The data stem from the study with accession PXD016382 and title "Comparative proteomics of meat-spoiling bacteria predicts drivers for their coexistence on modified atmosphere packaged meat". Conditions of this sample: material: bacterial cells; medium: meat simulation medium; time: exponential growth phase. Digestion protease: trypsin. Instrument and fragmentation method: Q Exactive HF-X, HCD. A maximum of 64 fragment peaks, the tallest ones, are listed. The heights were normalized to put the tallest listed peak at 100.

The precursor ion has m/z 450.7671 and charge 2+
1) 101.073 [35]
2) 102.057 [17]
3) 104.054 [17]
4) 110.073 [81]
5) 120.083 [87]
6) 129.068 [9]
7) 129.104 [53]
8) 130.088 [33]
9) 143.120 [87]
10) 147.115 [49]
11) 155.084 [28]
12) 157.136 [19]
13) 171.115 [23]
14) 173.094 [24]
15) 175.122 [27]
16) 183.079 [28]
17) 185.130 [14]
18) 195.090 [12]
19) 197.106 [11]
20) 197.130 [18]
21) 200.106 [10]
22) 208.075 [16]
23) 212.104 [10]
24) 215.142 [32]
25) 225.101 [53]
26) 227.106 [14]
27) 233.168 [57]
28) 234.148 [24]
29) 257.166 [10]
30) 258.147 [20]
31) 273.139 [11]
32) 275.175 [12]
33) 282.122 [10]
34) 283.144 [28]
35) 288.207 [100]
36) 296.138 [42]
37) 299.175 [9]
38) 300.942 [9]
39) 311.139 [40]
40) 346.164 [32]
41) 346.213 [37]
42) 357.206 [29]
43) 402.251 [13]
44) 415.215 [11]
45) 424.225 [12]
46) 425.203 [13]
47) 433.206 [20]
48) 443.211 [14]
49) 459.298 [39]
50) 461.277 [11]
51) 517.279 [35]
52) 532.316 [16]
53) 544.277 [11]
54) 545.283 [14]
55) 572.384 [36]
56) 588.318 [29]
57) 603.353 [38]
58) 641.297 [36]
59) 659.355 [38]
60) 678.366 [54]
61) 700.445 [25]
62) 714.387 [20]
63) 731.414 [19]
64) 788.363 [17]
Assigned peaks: 147.115 [y1 +K] | 275.175 [y2 +Q] | 346.213 [y3 +A] | 459.298 [y4 +L] | 572.384 [y5 +L] | 700.445 [y7 +GA] | 129.104 [y1-H2O] | 130.088 [y1-NH3] | 257.166 [y2-H2O] | 258.147 [y2-NH3] | 183.079 [b2-H2O] | 311.139 [b4-H2O] | 424.225 [b5-H2O] | 102.057 [a1] | 173.094 [a2] | 200.106 [AGA internal] | 101.073 [imm(Q)]
Peptide: EAGALLAQK (almost certain)
Modifications: none | Elemental formula: C39H69N11O13 | Error: +13.3 ppm | Share of listed intensity explained: 27% | Cleavages seen: 6 of 8 | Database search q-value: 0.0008 | Measured neutral mass: 899.520 Da | Order not fixed by the main ion series: E1-A2, G3-A4
Probably co-isolated: GLQAANISK (2+), giving 171.115 [b2] | 234.148 [y2] | 299.175 [b3] | 461.277 [y4] | 532.316 [y5] | 603.353 [y6] | 731.414 [y7]